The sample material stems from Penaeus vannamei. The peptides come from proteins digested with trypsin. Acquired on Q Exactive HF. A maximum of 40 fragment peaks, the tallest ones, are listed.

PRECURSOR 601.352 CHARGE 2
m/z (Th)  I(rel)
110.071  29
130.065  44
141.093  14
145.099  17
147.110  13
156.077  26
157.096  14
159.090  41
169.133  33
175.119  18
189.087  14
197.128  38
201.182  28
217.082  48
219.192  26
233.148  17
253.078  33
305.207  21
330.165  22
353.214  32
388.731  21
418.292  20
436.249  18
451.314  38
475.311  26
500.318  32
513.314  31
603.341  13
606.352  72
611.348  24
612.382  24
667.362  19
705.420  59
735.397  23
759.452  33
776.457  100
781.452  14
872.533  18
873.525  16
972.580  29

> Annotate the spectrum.
y1 +R: 175.119
y5: 513.314
y6 +V: 612.382
y7 +F: 759.452
y8 +L: 872.533
b2 +SE: 217.082
b3 +I: 330.165
a2: 189.087

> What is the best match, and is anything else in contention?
{"SEILFVGPLAR": "99%"}

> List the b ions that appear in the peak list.
b2 and b3.